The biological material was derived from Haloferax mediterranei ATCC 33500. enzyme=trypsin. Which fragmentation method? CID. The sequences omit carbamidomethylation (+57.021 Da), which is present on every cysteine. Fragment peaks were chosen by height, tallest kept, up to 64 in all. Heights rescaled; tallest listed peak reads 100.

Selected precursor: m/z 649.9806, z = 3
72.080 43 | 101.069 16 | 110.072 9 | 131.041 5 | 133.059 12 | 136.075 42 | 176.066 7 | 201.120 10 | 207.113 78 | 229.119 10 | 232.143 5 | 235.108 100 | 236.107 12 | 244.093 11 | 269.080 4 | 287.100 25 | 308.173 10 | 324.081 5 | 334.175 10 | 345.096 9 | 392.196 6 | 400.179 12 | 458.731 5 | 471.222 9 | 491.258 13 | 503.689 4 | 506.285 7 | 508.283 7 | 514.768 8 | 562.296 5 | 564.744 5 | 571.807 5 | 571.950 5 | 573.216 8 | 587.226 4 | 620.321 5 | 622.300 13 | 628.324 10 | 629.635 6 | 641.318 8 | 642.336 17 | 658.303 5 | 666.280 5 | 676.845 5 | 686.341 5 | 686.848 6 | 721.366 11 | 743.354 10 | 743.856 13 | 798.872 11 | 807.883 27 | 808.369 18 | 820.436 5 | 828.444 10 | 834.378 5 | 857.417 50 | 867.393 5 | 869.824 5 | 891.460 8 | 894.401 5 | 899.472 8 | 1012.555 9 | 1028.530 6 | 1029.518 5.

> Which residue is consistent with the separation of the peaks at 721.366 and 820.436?
A gap of 99.070 fits valine (V), residue mass 99.068.

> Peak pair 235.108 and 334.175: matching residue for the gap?
The peaks are 99.067 apart, matching valine (V) with residue mass 99.068.

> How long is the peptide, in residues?
It has 18 residues.

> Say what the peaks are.
b2 (235.108), a2 (207.113), y16++ (857.417), immonium V (72.080), immonium Y (136.075), y15++ (807.883), b15++ (808.369), y5 (491.258), y14++ isotope (743.856), y6 (622.300), y15-H2O++ (798.872), y7 (721.366), y14++ (743.354), internal-VE (229.119), internal-HAV (308.173), b3 (334.175), immonium H (110.072), y10++ (514.768), y9 (891.460), y10 (1028.530), y2 (232.143), y11-H2O++ (562.296), y16+++ (571.950), b10++ (564.744), y12-NH3++ (620.321), y8 (820.436), y13-H2O++ (676.845)

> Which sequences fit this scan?
AYVEDNDIHAVVMGTTGR
Reliability: 99%
Lower-ranked matches: nothing close